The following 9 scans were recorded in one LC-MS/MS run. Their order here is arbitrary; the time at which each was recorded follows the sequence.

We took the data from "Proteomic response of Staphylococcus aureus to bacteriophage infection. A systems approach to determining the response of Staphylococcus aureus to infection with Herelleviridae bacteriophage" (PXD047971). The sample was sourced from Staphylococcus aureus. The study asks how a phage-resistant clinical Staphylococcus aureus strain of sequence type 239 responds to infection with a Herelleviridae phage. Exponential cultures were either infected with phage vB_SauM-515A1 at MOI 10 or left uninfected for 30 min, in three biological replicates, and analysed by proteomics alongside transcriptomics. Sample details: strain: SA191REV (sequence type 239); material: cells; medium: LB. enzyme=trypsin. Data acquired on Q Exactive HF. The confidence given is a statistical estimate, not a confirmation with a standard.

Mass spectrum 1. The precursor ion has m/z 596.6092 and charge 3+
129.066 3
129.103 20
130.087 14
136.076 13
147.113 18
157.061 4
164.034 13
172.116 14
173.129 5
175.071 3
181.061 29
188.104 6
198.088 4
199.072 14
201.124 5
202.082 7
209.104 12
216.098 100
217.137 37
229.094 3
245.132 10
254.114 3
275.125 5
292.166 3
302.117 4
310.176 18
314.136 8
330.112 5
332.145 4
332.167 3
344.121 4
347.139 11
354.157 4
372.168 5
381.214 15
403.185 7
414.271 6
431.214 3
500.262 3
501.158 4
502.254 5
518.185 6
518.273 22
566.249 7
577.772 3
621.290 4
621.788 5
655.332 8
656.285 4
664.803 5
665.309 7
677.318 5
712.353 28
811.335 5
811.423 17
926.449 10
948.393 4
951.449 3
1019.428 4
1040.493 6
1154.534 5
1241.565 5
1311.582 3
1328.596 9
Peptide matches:
1. SQMLSSNNDVGHHAYK [99%]
Peak labels: 129.103: y1-H2O, 130.087: y1-NH3, 136.076: imm(Y), 147.113: y1, 157.061: internal-SS-H2O, 173.129: internal-LS-CO, 175.071: internal-SS, 188.104: a2, 198.088: b2-H2O, 199.072: b2-NH3, 201.124: internal-LS, 202.082: internal-SN, 209.104: internal-HA, 216.098: b2, 217.137: internal-ML-CO, 229.094: internal-NN, 245.132: internal-ML, 275.125: internal-HH, 292.166: y2-H2O, 310.176: y2, 330.112: b3-NH3, 332.145: internal-GHH, 332.167: internal-MLS, 344.121: internal-NND, 347.139: b3, 372.168: internal-HAY, 381.214: y3, 403.185: internal-GHHA, 431.214: internal-VGHH, 500.262: y4-H2O, 518.273: y4, 577.772: y10^2+, 621.290: y11^2+, 621.788: y11^2+ iso1, 655.332: y5, 656.285: y12-NH3^2+, 664.803: y12^2+, 665.309: y12^2+ iso1, 712.353: y6, 811.423: y7, 926.449: y8, 1040.493: y9, 1154.534: y10, 1241.565: y11, 1311.582: y12-NH3, 1328.596: y12
Recorded at 39.8 min

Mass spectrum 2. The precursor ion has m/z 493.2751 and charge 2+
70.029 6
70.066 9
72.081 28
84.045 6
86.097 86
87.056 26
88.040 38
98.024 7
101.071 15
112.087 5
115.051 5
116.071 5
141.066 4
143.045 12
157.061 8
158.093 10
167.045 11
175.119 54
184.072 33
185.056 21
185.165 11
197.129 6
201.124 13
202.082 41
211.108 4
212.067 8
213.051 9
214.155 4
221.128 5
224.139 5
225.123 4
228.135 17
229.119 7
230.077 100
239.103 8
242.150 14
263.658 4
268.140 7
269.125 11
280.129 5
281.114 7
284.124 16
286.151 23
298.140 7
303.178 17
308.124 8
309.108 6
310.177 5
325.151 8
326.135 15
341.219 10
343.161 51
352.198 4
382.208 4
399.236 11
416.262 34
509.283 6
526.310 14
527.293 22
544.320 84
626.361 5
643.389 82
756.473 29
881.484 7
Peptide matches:
1. NDLVQLQR [99%]
Peak labels: 72.081: imm(V), 84.045: imm(Q-NH3), 86.097: imm(L/I), 87.056: a1, 88.040: imm(D), 101.071: imm(Q), 112.087: imm(R-NH3), 158.093: y1-NH3, 175.119: y1, 201.124: internal-DL-CO, 202.082: a2, 212.067: b2-H2O, 213.051: b2-NH3, 214.155: internal-QL-CO, 228.135: internal-VQ, 229.119: internal-DL, 230.077: b2, 242.150: internal-QL, 286.151: y2-NH3, 303.178: y2, 325.151: b3-H2O, 326.135: b3-NH3, 341.219: internal-LVQ, 343.161: b3, 399.236: y3-NH3, 416.262: y3, 526.310: y4-H2O, 527.293: y4-NH3, 544.320: y4, 626.361: y5-NH3, 643.389: y5, 756.473: y6
Recorded at 55.4 min

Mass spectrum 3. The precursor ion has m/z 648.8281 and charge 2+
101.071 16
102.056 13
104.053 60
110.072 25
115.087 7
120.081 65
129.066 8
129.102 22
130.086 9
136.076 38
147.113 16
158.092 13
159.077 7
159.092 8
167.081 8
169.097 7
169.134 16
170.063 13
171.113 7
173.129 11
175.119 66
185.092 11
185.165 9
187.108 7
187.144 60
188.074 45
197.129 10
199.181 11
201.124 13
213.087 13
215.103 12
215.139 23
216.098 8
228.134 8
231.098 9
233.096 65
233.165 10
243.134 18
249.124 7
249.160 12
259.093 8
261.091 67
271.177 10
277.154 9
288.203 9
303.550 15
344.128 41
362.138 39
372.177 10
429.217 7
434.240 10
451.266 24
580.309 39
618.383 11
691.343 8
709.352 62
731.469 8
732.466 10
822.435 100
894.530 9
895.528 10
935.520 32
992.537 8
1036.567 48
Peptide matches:
1. METIIEEYLR [99%]
Peak labels: 102.056: imm(E), 104.053: imm(M), 136.076: imm(Y), 158.092: y1-NH3, 175.119: y1, 187.144: internal-TI-CO, 197.129: internal-TI-H2O, 213.087: internal-ET-H2O, 215.139: internal-TI, 231.098: internal-ET, 233.096: a2, 243.134: internal-IE, 249.160: internal-YL-CO, 259.093: internal-EE, 261.091: b2, 271.177: y2-NH3, 277.154: internal-YL, 288.203: y2, 344.128: b3-H2O, 362.138: b3, 372.177: internal-IEE, 434.240: y3-NH3, 451.266: y3, 580.309: y4, 691.343: y5-H2O, 709.352: y5, 822.435: y6, 935.520: y7, 1036.567: y8
Recorded at 94.1 min

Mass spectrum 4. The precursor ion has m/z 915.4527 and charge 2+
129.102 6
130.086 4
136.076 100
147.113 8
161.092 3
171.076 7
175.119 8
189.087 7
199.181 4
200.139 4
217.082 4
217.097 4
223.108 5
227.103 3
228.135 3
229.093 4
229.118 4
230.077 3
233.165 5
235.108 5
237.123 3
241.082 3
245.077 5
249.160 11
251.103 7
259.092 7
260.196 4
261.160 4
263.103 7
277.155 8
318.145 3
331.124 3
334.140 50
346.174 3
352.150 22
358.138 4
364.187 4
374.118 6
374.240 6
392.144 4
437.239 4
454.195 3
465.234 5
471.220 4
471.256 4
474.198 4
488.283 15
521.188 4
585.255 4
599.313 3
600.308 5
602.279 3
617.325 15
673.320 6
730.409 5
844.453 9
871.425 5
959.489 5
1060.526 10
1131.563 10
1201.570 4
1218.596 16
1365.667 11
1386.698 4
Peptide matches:
1. TSYLFSATDNIENNIK [99%]
Peak labels: 129.102: y1-H2O, 130.086: y1-NH3, 136.076: imm(Y), 147.113: y1, 161.092: a2, 171.076: b2-H2O, 189.087: b2, 200.139: internal-NI-CO, 217.082: internal-TD, 217.097: internal-FS-H2O, 223.108: internal-SY-CO, 228.135: internal-NI, 229.093: internal-NN, 230.077: internal-DN, 233.165: internal-LF-CO, 235.108: internal-FS, 249.160: internal-YL-CO, 251.103: internal-SY, 260.196: y2, 261.160: internal-LF, 277.155: internal-YL, 331.124: internal-TDN, 334.140: b3-H2O, 346.174: internal-SYL-H2O, 352.150: b3, 358.138: internal-ENN, 364.187: internal-SYL, 374.240: y3, 437.239: a4, 465.234: b4, 471.220: internal-NIEN, 471.256: y4-NH3, 488.283: y4, 599.313: y5-H2O, 617.325: y5, 730.409: y6, 844.453: y7, 871.425: b8, 1060.526: y9, 1131.563: y10, 1201.570: y11-NH3, 1218.596: y11, 1365.667: y12
Recorded at 84.7 min

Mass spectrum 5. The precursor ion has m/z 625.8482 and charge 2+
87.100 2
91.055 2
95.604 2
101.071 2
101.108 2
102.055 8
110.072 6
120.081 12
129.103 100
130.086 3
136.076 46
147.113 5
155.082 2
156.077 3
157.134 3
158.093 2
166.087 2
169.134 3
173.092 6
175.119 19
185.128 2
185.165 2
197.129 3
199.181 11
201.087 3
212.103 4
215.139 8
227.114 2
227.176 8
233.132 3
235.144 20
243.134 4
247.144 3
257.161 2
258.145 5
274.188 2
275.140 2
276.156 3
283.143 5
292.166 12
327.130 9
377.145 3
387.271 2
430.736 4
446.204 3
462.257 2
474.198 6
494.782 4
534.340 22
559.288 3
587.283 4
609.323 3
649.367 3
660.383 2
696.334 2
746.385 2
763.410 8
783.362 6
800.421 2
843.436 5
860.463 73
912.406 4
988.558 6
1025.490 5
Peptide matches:
1. VYKPNDFLVR [99%]
Peak labels: 101.108: imm(K), 120.081: imm(F), 136.076: imm(Y), 158.093: y1-NH3, 175.119: y1, 212.103: internal-PN, 235.144: a2, 257.161: y2-NH3, 274.188: y2, 292.166: internal-YK, 327.130: internal-PND, 377.145: internal-NDF, 387.271: y3, 430.736: y7^2+, 474.198: internal-PNDF, 494.782: y8^2+, 534.340: y4, 587.283: internal-PNDFL, 649.367: y5, 746.385: y6-NH3, 763.410: y6, 843.436: y7-NH3, 860.463: y7, 988.558: y8
Recorded at 63.0 min

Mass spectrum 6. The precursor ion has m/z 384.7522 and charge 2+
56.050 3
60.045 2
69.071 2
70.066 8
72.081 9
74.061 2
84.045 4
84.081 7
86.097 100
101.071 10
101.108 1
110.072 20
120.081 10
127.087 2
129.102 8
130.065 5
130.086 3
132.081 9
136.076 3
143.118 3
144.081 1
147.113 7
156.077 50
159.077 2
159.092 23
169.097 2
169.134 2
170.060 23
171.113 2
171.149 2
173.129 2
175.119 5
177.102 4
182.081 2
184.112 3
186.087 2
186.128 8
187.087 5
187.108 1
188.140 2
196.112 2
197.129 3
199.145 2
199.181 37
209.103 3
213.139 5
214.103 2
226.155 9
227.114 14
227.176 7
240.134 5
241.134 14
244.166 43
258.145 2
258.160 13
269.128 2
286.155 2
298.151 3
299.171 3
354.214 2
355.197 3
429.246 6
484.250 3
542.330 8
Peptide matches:
1. LIIGQPK [95%]
Peak labels: 70.066: imm(P), 84.045: imm(Q-NH3), 84.081: imm(K-NH3), 86.097: imm(L/I), 101.071: imm(Q), 101.108: imm(K), 129.102: y1-H2O, 130.086: y1-NH3, 143.118: internal-IG-CO, 147.113: y1, 171.113: internal-IG, 186.087: internal-GQ, 199.181: a2, 226.155: y2-H2O, 227.176: b2, 244.166: y2, 299.171: internal-IGQ, 354.214: y3-H2O, 355.197: y3-NH3, 429.246: y4, 542.330: y5
Recorded at 52.2 min

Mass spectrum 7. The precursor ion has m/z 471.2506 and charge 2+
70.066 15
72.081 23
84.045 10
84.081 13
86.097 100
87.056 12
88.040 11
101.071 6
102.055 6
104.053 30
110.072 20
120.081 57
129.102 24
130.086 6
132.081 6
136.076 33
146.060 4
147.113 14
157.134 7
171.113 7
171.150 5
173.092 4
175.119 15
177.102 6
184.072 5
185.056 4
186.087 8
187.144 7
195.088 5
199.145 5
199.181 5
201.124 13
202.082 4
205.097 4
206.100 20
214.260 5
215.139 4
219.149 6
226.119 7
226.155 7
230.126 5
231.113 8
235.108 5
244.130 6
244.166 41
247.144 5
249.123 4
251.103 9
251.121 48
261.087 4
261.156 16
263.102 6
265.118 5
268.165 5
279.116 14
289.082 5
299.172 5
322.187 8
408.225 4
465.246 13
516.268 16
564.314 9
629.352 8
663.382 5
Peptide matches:
1. MFVVGFNK [99%]
Peak labels: 72.081: imm(V), 84.081: imm(K-NH3), 87.056: imm(N), 104.053: imm(M), 120.081: imm(F), 129.102: y1-H2O, 130.086: y1-NH3, 147.113: y1, 244.130: y2-NH3, 251.121: a2, 261.156: y2, 279.116: b2, 408.225: y3, 465.246: y4, 516.268: b5-H2O, 564.314: y5, 663.382: y6
Recorded at 74.9 min

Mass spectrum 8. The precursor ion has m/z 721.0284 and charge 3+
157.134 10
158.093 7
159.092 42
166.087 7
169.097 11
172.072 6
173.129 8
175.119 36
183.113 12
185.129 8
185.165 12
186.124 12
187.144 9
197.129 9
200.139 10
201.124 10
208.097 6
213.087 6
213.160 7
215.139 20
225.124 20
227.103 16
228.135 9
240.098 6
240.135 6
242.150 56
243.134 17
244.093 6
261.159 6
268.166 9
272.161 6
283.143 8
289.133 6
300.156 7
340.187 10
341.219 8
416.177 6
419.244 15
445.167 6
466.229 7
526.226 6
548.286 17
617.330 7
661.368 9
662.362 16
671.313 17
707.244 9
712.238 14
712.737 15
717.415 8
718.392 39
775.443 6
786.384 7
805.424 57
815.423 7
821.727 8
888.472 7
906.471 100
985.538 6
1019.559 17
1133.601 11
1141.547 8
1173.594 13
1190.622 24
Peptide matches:
1. IQVGGSDQWGNITSGIELMR [99%]
Peak labels: 158.093: y1-NH3, 159.092: imm(W), 172.072: internal-GN, 175.119: y1, 187.144: internal-IT-CO, 197.129: internal-IT-H2O, 200.139: internal-QV-CO, 215.139: internal-IT, 225.124: b2-NH3, 228.135: internal-QV, 242.150: b2, 243.134: internal-IE, 244.093: internal-DQ, 289.133: y2-NH3, 300.156: internal-GIE, 341.219: b3, 419.244: y3, 548.286: y4, 661.368: y5, 718.392: y6, 805.424: y7, 906.471: y8, 1019.559: y9, 1133.601: y10, 1173.594: y11-NH3, 1190.622: y11
Recorded at 99.8 min

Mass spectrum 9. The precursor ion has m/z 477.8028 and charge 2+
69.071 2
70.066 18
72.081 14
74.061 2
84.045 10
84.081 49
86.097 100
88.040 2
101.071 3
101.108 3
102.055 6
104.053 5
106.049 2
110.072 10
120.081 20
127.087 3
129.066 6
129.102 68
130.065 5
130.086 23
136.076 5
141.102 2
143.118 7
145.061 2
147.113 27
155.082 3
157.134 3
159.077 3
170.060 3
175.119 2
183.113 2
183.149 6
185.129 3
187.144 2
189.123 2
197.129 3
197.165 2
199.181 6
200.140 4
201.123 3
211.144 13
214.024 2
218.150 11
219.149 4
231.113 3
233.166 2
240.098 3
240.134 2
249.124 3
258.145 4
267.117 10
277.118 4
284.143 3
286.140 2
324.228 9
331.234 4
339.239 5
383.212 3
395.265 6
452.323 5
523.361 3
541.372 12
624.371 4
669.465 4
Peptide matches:
1. DGIKPLLAK [99%]
Peak labels: 70.066: imm(P), 84.081: imm(K-NH3), 86.097: imm(L/I), 88.040: a1, 101.108: imm(K), 129.102: y1-H2O, 130.086: y1-NH3, 145.061: a2, 147.113: y1, 200.140: y2-H2O, 201.123: y2-NH3, 218.150: y2, 258.145: a3, 286.140: b3, 324.228: internal-PLL, 331.234: y3, 339.239: internal-IKP, 395.265: internal-PLLA, 452.323: internal-IKPL, 541.372: y5, 624.371: b6, 669.465: y6
Recorded at 56.0 min